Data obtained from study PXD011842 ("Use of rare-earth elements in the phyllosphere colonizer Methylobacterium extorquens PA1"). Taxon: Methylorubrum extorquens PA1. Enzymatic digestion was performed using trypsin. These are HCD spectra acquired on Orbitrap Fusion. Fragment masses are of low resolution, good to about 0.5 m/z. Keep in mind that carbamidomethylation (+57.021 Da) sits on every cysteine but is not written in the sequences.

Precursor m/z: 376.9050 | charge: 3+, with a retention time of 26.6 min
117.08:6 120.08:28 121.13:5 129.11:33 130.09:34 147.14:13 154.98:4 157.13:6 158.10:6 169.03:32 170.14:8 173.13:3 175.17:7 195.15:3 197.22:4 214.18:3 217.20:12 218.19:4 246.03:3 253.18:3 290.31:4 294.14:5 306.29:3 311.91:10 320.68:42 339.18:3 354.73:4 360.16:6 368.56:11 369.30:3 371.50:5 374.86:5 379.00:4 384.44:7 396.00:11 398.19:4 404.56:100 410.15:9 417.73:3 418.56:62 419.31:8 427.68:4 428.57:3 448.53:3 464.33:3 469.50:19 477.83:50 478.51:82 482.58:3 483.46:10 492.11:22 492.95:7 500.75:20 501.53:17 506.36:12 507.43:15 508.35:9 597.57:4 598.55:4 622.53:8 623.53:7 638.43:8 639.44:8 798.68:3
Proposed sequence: RGLGVRPVFK, near certain
Modified residues: none
Formula: C52H89N17O11
Calculated mass: 1127.6927 Da
Explained intensity: 32%
Backbone bonds with an ion: 5 of 9
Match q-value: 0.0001
Order taken from the database: R1-G2, L3-R6
Fragment ions:
y1	147.14
y2	294.14
b2	214.18
b6	639.44
b6^2+	320.68
b7^2+	368.56
b8^2+	418.56
b9^2+	492.11
y1-NH3	130.09
a1 or y1-H2O	129.11
b5 or b9-NH3^2+	483.46
imm(F)	120.08